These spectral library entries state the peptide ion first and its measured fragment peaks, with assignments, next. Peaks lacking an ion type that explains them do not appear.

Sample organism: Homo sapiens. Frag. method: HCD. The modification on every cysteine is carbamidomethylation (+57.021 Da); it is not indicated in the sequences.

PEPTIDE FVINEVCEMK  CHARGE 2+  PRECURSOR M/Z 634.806
mz:102.055 | abundance:6 | label:immonium E
mz:104.054 | abundance:2 | label:immonium M
mz:120.081 | abundance:88 | label:immonium F
mz:129.102 | abundance:18 | label:y1-H2O
mz:130.087 | abundance:9 | label:y1-NH3
mz:133.043 | abundance:2 | label:immonium C(cam)
mz:147.113 | abundance:18 | label:y1
mz:185.165 | abundance:7 | label:VI-CO internal
mz:200.139 | abundance:11 | label:IN-CO internal
mz:201.123 | abundance:8 | label:EV-CO internal
mz:213.160 | abundance:3 | label:VI internal
mz:219.149 | abundance:100 | label:a2
mz:228.133 | abundance:14 | label:IN internal
mz:229.119 | abundance:8 | label:EV internal
mz:244.093 | abundance:10 | label:NE internal
mz:247.144 | abundance:57 | label:b2
mz:278.153 | abundance:9 | label:y2
mz:290.081 | abundance:3 | label:CE internal
mz:343.161 | abundance:15 | label:NEV internal
mz:357.176 | abundance:9 | label:INE internal
mz:389.189 | abundance:2 | label:y3-H2O
mz:407.193 | abundance:4 | label:y3
mz:567.226 | abundance:20 | label:y4
mz:666.293 | abundance:15 | label:y5
mz:795.340 | abundance:14 | label:y6
mz:892.354 | abundance:5 | label:y7-NH3
mz:909.378 | abundance:42 | label:y7
mz:1005.430 | abundance:3 | label:y8-NH3
mz:1022.464 | abundance:48 | label:y8
mz:1121.530 | abundance:6 | label:y9
Chance of being right: 99%

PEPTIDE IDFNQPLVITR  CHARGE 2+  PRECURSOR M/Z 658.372
mz:120.081 | abundance:20 | label:immonium F
mz:175.119 | abundance:5 | label:y1
mz:183.149 | abundance:1 | label:PL-CO internal
mz:201.123 | abundance:5 | label:a2
mz:211.144 | abundance:2 | label:PL internal
mz:229.118 | abundance:13 | label:b2
mz:234.124 | abundance:2 | label:FN-CO internal
mz:243.109 | abundance:6 | label:NQ internal
mz:259.140 | abundance:1 | label:y2-NH3
mz:262.119 | abundance:9 | label:FN internal
mz:276.167 | abundance:8 | label:y2
mz:310.212 | abundance:3 | label:PLV internal
mz:349.732 | abundance:1 | label:y6++
mz:376.187 | abundance:4 | label:b3
mz:377.145 | abundance:3 | label:DFN internal
mz:389.251 | abundance:15 | label:y3
mz:390.177 | abundance:4 | label:FNQ internal
mz:404.756 | abundance:3 | label:y7-H2O++
mz:472.218 | abundance:1 | label:b4-H2O
mz:473.203 | abundance:2 | label:b4-NH3
mz:488.319 | abundance:7 | label:y4
mz:490.229 | abundance:6 | label:b4
mz:505.205 | abundance:4 | label:DFNQ internal
mz:601.262 | abundance:3 | label:b5-NH3
mz:601.401 | abundance:5 | label:y5
mz:618.287 | abundance:4 | label:b5
mz:681.431 | abundance:2 | label:y6-NH3
mz:698.455 | abundance:100 | label:y6
mz:808.501 | abundance:1 | label:y7-H2O
mz:809.489 | abundance:6 | label:y7-NH3
mz:826.514 | abundance:15 | label:y7
mz:923.531 | abundance:4 | label:y8-NH3
mz:940.557 | abundance:17 | label:y8
mz:1070.598 | abundance:2 | label:y9-NH3
mz:1087.627 | abundance:8 | label:y9
mz:1185.635 | abundance:2 | label:y10-NH3
mz:1202.652 | abundance:8 | label:y10
Chance of being right: 99%

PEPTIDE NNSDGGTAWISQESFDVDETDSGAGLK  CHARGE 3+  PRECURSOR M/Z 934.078
mz:120.081 | abundance:19 | label:immonium F
mz:129.102 | abundance:3 | label:y1-H2O
mz:147.112 | abundance:7 | label:y1
mz:159.092 | abundance:9 | label:immonium W
mz:207.113 | abundance:5 | label:SF-CO internal
mz:212.067 | abundance:7 | label:b2-NH3
mz:216.098 | abundance:35 | label:SQ internal
mz:229.093 | abundance:8 | label:b2
mz:235.108 | abundance:5 | label:SF internal
mz:260.198 | abundance:5 | label:y2
mz:263.103 | abundance:5 | label:FD internal
mz:317.218 | abundance:18 | label:y3
mz:345.141 | abundance:21 | label:SQE internal
mz:350.136 | abundance:8 | label:SFD internal
mz:388.256 | abundance:5 | label:y4
mz:431.152 | abundance:7 | label:b4
mz:445.274 | abundance:13 | label:y5
mz:458.225 | abundance:6 | label:ISQE internal
mz:479.179 | abundance:5 | label:ESFD internal
mz:532.306 | abundance:29 | label:y6
mz:628.229 | abundance:6 | label:b7-H2O
mz:629.215 | abundance:5 | label:b7-NH3
mz:647.336 | abundance:25 | label:y7
mz:699.267 | abundance:6 | label:b8-H2O
mz:700.257 | abundance:16 | label:b8-NH3
mz:717.286 | abundance:15 | label:b8
mz:748.387 | abundance:41 | label:y8
mz:859.407 | abundance:6 | label:y9-H2O
mz:877.429 | abundance:35 | label:y9
mz:885.362 | abundance:6 | label:b9-H2O
mz:886.331 | abundance:26 | label:b9-NH3
mz:903.360 | abundance:17 | label:b9
mz:992.454 | abundance:100 | label:y10
mz:998.425 | abundance:6 | label:b10-H2O
mz:999.414 | abundance:14 | label:b10-NH3
mz:1016.448 | abundance:8 | label:b10
mz:1091.521 | abundance:27 | label:y11
mz:1206.550 | abundance:54 | label:y12
mz:1353.627 | abundance:20 | label:y13
mz:1440.647 | abundance:34 | label:y14
Chance of being right: 99%

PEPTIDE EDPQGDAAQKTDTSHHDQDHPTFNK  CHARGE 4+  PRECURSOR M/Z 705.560
mz:102.055 | abundance:4 | label:a1
mz:110.071 | abundance:10 | label:immonium H
mz:129.102 | abundance:22 | label:y1-H2O
mz:130.087 | abundance:3 | label:y1-NH3
mz:147.113 | abundance:9 | label:y1
mz:217.081 | abundance:16 | label:a2
mz:227.066 | abundance:14 | label:b2-H2O
mz:244.094 | abundance:3 | label:GDA internal
mz:245.076 | abundance:15 | label:b2
mz:261.155 | abundance:9 | label:y2
mz:303.665 | abundance:7 | label:y5++
mz:324.120 | abundance:5 | label:b3-H2O
mz:341.145 | abundance:5 | label:DPQ internal
mz:398.167 | abundance:9 | label:DPQG internal
mz:408.224 | abundance:8 | label:y3
mz:452.175 | abundance:4 | label:b4-H2O
mz:469.203 | abundance:3 | label:PQGDA internal
mz:521.903 | abundance:3 | label:y13+++
mz:540.240 | abundance:4 | label:PQGDAA internal
mz:606.323 | abundance:22 | label:y5
mz:619.781 | abundance:14 | label:y10++
mz:644.543 | abundance:67 | label:y23++++
mz:644.794 | abundance:100 | label:y23++++ isotope
mz:688.304 | abundance:6 | label:y11++
mz:702.992 | abundance:4 | label:y18+++
mz:725.376 | abundance:4 | label:y6-H2O
mz:726.668 | abundance:10 | label:y19+++
mz:743.379 | abundance:10 | label:y6
mz:782.337 | abundance:7 | label:y13++
mz:784.018 | abundance:37 | label:y21+++
mz:826.703 | abundance:17 | label:y22+++
mz:839.858 | abundance:6 | label:y14++
mz:859.055 | abundance:31 | label:y23+++
mz:881.873 | abundance:3 | label:y15-NH3++
mz:890.388 | abundance:23 | label:y15++
mz:917.390 | abundance:5 | label:b17++
mz:945.929 | abundance:3 | label:y16-NH3++
mz:954.429 | abundance:10 | label:y16++
mz:986.452 | abundance:3 | label:y8
mz:1009.952 | abundance:3 | label:y17-NH3++
mz:1018.461 | abundance:4 | label:y17++
mz:1053.974 | abundance:4 | label:y18++
mz:1101.493 | abundance:7 | label:y9
mz:1175.521 | abundance:9 | label:y21++
mz:1238.555 | abundance:3 | label:y10
mz:1239.541 | abundance:3 | label:y22++
Chance of being right: 99%

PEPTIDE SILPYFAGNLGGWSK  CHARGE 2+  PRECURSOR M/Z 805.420
mz:120.080 | abundance:18 | label:immonium F
mz:129.102 | abundance:17 | label:y1-H2O
mz:130.086 | abundance:5 | label:y1-NH3
mz:136.075 | abundance:16 | label:immonium Y
mz:147.112 | abundance:17 | label:y1
mz:159.091 | abundance:8 | label:immonium W
mz:173.128 | abundance:72 | label:a2
mz:201.123 | abundance:100 | label:b2
mz:234.145 | abundance:4 | label:y2
mz:314.205 | abundance:8 | label:b3
mz:408.190 | abundance:19 | label:PYF internal
mz:534.262 | abundance:20 | label:y5
mz:647.357 | abundance:13 | label:y6
mz:648.822 | abundance:67 | label:y12++
mz:705.360 | abundance:25 | label:y13++
mz:761.383 | abundance:7 | label:y7
mz:818.413 | abundance:59 | label:y8
mz:889.447 | abundance:48 | label:y9
mz:1036.527 | abundance:71 | label:y10
mz:1199.572 | abundance:34 | label:y11
mz:1296.635 | abundance:81 | label:y12
Chance of being right: 99%

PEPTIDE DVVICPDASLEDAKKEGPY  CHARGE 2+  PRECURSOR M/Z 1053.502
mz:133.042 | abundance:4 | label:immonium C(cam)
mz:185.163 | abundance:2 | label:VI-CO internal
mz:187.107 | abundance:12 | label:a2
mz:213.158 | abundance:2 | label:VI internal
mz:215.101 | abundance:42 | label:b2
mz:246.127 | abundance:3 | label:IC-CO internal
mz:274.121 | abundance:10 | label:IC internal
mz:279.132 | abundance:7 | label:y2
mz:284.123 | abundance:2 | label:PDA internal
mz:286.171 | abundance:1 | label:a3
mz:314.169 | abundance:100 | label:b3
mz:336.152 | abundance:4 | label:y3
mz:373.115 | abundance:3 | label:CPD internal
mz:373.188 | abundance:4 | label:VIC internal
mz:399.259 | abundance:4 | label:a4
mz:427.252 | abundance:29 | label:b4
mz:444.151 | abundance:3 | label:CPDA internal
mz:559.288 | abundance:3 | label:a5
mz:587.281 | abundance:10 | label:b5
mz:593.288 | abundance:9 | label:y5
mz:613.278 | abundance:2 | label:PDASLE internal
mz:721.382 | abundance:5 | label:y6
mz:751.361 | abundance:2 | label:y14-H2O++
mz:760.363 | abundance:30 | label:y14++
mz:792.419 | abundance:11 | label:y7
mz:831.371 | abundance:3 | label:y15-H2O++
mz:831.870 | abundance:5 | label:y15-NH3++
mz:840.377 | abundance:41 | label:y15++
mz:870.397 | abundance:2 | label:b8
mz:896.920 | abundance:17 | label:y16++
mz:907.447 | abundance:6 | label:y8
mz:946.451 | abundance:13 | label:y17++
mz:1036.485 | abundance:8 | label:y9
mz:1149.577 | abundance:7 | label:y10
mz:1218.594 | abundance:1 | label:y11-H2O
mz:1236.603 | abundance:12 | label:y11
mz:1307.644 | abundance:12 | label:y12
mz:1422.664 | abundance:6 | label:y13
mz:1501.703 | abundance:4 | label:y14-H2O
mz:1519.717 | abundance:76 | label:y14
mz:1662.719 | abundance:4 | label:y15-NH3
mz:1679.746 | abundance:33 | label:y15
mz:1792.822 | abundance:11 | label:y16
mz:1827.865 | abundance:2 | label:b17
Chance of being right: 99%